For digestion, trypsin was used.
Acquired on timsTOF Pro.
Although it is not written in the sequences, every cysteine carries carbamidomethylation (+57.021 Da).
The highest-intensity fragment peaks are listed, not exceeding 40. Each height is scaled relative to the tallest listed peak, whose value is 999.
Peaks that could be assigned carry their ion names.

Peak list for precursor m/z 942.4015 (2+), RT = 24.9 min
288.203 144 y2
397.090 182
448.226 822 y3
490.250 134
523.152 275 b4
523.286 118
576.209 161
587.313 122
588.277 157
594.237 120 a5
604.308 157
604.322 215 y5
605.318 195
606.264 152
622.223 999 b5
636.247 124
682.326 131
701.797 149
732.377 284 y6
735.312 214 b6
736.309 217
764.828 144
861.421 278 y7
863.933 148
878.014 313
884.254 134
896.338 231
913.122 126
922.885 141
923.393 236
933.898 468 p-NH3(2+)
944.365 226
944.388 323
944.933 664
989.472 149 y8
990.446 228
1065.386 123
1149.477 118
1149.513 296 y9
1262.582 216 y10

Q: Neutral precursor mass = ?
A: It comes to 1882.788 Da, via (m/z − 1.00728) × 2.

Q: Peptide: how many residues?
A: Peptide length = 15 residues.

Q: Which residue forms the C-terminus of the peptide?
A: Arginine (R).

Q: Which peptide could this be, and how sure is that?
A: M[Oxidation]CSQVLCQEQGVCIR
Probability: 0.99

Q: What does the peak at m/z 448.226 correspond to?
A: m/z 448.226 is identified as y3, representing the last 3 residues (CIR), charge 1+.